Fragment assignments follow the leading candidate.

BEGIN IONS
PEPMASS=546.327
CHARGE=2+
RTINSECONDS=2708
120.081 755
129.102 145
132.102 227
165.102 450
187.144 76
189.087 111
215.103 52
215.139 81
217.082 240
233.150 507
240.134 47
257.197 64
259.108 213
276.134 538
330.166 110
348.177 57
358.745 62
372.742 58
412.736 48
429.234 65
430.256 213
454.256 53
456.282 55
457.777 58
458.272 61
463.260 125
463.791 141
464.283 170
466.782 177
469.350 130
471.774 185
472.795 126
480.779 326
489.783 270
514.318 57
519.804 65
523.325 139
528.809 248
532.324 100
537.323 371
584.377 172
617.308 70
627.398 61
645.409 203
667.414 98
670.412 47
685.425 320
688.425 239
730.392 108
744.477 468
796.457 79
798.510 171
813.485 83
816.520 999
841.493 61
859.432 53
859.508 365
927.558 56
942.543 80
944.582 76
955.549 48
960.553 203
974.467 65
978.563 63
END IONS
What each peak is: 120.081 [imm. F]; 132.102 [y1]; 189.087 [int. DT-CO]; 215.103 [int. VD]; 215.139 [y2-H2O]; 217.082 [int. DT]; 233.150 [y2]; 257.197 [int. KK]; 259.108 [b2-NH3]; 276.134 [b2]; 330.166 [y3-H2O]; 348.177 [y3]; 372.742 [b6++]; 429.234 [y4-H2O]; 430.256 [b7++]; 456.282 [int. KLVD]; 463.791 [y8-H2O++]; 464.283 [y8-NH3++]; 469.350 [int. KKLV]; 471.774 [b8-H2O++]; 472.795 [y8++]; 480.779 [b8++]; 514.318 [b4-H2O]; 532.324 [b4]; 537.323 [p-H2O++]; 627.398 [b5-H2O]; 645.409 [b5]; 670.412 [y6-H2O]; 688.425 [y6]; 744.477 [b6]; 798.510 [y7-H2O]; 816.520 [y7]; 841.493 [b7-H2O]; 859.508 [b7]; 927.558 [y8-NH3]; 942.543 [b8-H2O]; 944.582 [y8]; 960.553 [b8]
Top candidate: FQKKLVDTI
Estimated confidence: high
Modified residues: none
Calculated mass: 1090.6386 Da
Matched intensity: 71%
Bond coverage: 8 of 8
Protein match: Guanylate-binding protein 4 (GBP4, Q96PP9)
Protein positions: 394-402
Organism: Homo sapiens
Observed mass: 1090.639 Da

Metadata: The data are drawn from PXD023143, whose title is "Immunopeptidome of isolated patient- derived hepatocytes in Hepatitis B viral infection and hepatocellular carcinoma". Biological source: Homo sapiens. Recorded for this sample: extract: HLA-I bound peptides (immunoprecipitation). A protease was not used on the sample before the peptides were measured. Spectra were acquired by HCD fragmentation; the instrument was Orbitrap Fusion Lumos.